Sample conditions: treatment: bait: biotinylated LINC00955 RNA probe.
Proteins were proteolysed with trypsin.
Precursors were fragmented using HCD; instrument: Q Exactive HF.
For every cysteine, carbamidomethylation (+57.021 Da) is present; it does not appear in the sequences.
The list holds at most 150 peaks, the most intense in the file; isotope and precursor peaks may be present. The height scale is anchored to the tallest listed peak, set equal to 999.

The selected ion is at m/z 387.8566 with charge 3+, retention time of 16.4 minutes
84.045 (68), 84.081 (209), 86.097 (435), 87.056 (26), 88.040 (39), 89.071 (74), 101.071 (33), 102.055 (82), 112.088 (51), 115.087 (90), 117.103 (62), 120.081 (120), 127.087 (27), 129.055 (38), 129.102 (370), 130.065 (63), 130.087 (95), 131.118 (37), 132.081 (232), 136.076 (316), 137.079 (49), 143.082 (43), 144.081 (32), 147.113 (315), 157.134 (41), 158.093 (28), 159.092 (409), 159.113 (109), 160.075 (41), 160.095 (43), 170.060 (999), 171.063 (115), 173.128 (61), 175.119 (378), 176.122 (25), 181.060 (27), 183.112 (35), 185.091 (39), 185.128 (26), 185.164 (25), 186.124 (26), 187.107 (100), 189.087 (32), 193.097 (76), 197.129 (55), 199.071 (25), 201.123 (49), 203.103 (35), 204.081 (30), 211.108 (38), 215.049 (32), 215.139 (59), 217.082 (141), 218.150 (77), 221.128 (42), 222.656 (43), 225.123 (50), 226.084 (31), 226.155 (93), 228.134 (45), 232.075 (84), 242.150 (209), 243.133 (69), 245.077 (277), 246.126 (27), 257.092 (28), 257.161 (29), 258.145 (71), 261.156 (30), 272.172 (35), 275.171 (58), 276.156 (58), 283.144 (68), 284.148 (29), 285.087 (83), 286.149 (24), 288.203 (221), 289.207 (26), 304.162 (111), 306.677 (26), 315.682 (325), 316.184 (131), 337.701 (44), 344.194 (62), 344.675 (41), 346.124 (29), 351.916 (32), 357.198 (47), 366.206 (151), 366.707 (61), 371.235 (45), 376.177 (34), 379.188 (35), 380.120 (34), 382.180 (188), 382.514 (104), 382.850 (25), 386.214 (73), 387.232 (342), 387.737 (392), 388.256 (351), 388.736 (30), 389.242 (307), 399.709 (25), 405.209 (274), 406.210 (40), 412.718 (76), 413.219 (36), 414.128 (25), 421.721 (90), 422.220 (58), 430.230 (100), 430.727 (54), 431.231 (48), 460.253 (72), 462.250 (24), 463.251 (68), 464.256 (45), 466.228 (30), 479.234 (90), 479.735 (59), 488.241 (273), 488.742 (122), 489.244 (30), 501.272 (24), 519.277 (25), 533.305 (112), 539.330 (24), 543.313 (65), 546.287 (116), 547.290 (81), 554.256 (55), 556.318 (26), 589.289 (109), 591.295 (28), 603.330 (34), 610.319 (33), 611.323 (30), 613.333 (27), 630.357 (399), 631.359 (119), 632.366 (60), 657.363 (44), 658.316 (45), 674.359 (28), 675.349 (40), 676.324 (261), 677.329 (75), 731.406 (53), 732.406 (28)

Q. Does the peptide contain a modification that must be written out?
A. The answer is no.

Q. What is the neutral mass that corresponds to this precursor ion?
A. Take the m/z, subtract 1.00728, multiply what remains by 3, and you get 1160.548 Da.

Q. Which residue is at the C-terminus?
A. R, arginine.

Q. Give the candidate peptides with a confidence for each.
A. WDETPKTER - firm, 99%

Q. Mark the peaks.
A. 175.119 -> y1, 304.162 -> y2, 405.209 -> y3, 533.305 -> y4, 630.357 -> y5, 315.682 -> y5^2, 731.406 -> y6, 366.206 -> y6^2, 488.241 -> y8^2, 158.093 -> y1-NH3, 286.149 -> y2-H2O, 613.333 -> y5-NH3, 306.677 -> y5-H2O^2, 357.198 -> y6-H2O^2, 421.721 -> y7-H2O^2, 479.234 -> y8-H2O^2, 382.180 -> precursor-NH3^3, 346.124 -> int. DET, 84.045 -> E-H2O immonium, 84.081 -> K-NH3 immonium, 88.040 -> D immonium, 102.055 -> E immonium, 112.088 -> R-NH3 immonium, 159.092 -> W immonium, 160.095 -> W immonium isotope, 176.122 -> y1 isotope, 316.184 -> y5^2 isotope, 366.707 -> y6^2 isotope, 382.514 -> precursor-NH3^3 isotope, 382.850 -> precursor-NH3^3 2nd isotope, 406.210 -> y3 isotope, 422.220 -> y7-H2O^2 isotope, 479.735 -> y8-H2O^2 isotope, 488.742 -> y8^2 isotope, 489.244 -> y8^2 2nd isotope, 631.359 -> y5 isotope, 632.366 -> y5 2nd isotope, 732.406 -> y6 isotope

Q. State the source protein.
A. Splicing factor 3B subunit 1 (SF3B1, O75533), residues 293 to 301.

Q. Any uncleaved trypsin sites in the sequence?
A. Yes, 1; the enzyme did not cut after K6.

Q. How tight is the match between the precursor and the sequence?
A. The theoretical m/z is 387.8560, which gives an error of +1.5 ppm.